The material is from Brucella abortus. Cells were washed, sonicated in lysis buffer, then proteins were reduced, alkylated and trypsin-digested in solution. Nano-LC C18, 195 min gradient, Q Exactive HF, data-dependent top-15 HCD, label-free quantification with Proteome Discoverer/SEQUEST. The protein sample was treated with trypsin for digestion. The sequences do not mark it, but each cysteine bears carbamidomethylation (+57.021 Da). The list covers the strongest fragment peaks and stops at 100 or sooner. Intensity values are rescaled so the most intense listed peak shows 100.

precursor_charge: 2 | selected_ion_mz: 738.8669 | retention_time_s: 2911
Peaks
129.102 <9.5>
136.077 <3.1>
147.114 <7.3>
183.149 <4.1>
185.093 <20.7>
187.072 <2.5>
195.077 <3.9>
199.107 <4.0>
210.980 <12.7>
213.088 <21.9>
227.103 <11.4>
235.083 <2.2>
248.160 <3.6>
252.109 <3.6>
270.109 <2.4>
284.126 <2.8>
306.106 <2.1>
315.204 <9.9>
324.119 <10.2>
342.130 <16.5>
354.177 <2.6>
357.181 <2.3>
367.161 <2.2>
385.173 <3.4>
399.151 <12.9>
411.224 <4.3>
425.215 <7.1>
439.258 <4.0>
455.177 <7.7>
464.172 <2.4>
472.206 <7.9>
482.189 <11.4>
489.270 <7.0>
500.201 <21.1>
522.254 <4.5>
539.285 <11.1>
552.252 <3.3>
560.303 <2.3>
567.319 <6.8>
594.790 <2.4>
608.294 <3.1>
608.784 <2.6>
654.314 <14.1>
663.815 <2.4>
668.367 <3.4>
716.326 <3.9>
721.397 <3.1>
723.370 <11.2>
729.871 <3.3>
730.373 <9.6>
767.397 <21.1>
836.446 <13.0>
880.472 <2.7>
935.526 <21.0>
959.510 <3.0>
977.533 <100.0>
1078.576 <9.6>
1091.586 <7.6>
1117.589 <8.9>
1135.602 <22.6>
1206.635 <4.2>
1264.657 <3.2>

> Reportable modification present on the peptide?
Nope.

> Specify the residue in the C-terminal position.
Residue: lysine (K).

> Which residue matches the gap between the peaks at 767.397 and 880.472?
The spacing of 113.075 matches leucine or isoleucine (L/I), whose residue mass is 113.084.

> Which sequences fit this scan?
{"DPEGTPILDQYTK": "99%"}

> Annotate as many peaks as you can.
129.10 y1-H2O
136.08 imm Y
147.11 y1
185.09 a2
187.07 EG internal
195.08 b2-H2O
199.11 TP internal
213.09 b2
227.10 PE internal
248.16 y2
284.13 PEG internal
324.12 b3-H2O
342.13 b3
385.17 PEGT internal
399.15 b4
411.22 y3
439.26 PILD internal
472.21 a5
482.19 b5-H2O
489.27 y8²⁺
500.20 b5
522.25 y4-NH3
539.29 y4
567.32 PILDQ internal
654.31 y5
729.87 precursor-H2O²⁺
767.40 y6
880.47 y7
959.51 y8-H2O
977.53 y8
1078.58 y9
1117.59 y10-H2O
1135.60 y10
1264.66 y11

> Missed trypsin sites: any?
There are none.

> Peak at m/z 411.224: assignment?
At m/z 411.224: y3, corresponding to the last 3 residues (YTK), charge 1+.

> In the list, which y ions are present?
y1, y2, y3, y4, y5, y6, y7, y8, y9, y10 and y11.

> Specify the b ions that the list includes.
b2, b3, b4 and b5.